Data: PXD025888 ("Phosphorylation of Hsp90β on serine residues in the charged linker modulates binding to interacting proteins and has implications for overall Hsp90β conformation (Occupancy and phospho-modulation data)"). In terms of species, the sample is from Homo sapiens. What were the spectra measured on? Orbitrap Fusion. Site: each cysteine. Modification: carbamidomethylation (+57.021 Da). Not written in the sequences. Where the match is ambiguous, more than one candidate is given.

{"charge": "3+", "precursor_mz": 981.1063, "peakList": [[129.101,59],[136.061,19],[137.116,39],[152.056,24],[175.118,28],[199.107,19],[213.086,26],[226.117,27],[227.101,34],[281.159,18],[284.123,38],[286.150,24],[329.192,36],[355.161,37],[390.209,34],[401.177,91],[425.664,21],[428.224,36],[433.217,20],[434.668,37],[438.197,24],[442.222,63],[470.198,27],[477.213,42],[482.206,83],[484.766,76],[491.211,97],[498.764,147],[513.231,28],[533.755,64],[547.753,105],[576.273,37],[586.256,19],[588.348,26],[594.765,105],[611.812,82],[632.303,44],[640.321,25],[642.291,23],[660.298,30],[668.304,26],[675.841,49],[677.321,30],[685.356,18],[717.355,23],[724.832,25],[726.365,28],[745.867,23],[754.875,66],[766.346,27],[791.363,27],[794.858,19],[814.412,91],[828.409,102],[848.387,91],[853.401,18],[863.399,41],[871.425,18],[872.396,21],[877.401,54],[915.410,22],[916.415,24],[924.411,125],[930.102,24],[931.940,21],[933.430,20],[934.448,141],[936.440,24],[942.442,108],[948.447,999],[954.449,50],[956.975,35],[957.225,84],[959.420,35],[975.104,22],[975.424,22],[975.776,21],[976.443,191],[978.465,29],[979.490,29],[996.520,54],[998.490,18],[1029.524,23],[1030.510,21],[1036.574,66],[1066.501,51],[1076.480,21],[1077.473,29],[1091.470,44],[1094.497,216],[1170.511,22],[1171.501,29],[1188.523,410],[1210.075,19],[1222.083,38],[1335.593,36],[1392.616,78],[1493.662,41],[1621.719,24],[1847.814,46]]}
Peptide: REDS(+79.97)RGSLIPEGATGFPDQGNTGENTR
How sure: likely
Also possible: REDSRGS(+79.97)LIPEGATGFPDQGNTGENTR, unlikely
The peaks do not settle the modification site.
Explained peaks (first sequence):
948.447: precursor-98(3+)
1188.523: y11
1094.497: b9
976.443: y9
498.764: b9-98(2+)
934.448: b18-98(2+)
924.411: y18(2+)
547.753: b9(2+)
594.765: y11(2+)
828.409: b16-98(2+)
491.211: b8(2+)
401.177: b3
848.387: y8
482.206: b8-18(2+)
611.812: b11-98(2+)
1392.616: y13
754.875: b15-98(2+)
442.222: b8-98(2+)
877.401: b16(2+)
996.520: b9-98
1066.501: a9
675.841: b13-98(2+)
1847.814: y18
1091.470: y10
1493.662: y14
284.123: int. PEG
1222.083: y24-98(2+)
355.161: int. PEGA
434.668: b7(2+)
576.273: y5
1335.593: y12
959.420: y9-17
227.101: int. PE
390.209: y3
677.321: y6
660.298: y6-17
1077.473: b9-17
1171.501: y11-17
175.118: y1
726.365: b14-98(2+)
513.231: int. PEGATG
766.346: b14-18(2+)
470.198: b4-98
791.363: y7
668.304: y12(2+)
213.086: int. PD
640.321: b12-98(2+)
724.832: b13(2+)
1621.719: y16
286.150: b2
975.104: precursor-18(3+)
1170.511: y11-18
975.424: precursor-17(3+)
915.410: y18-18(2+)
1076.480: b9-18
425.664: b7-18(2+)
794.858: b15-18(2+)
199.107: int. PE-28
586.256: y11-17(2+)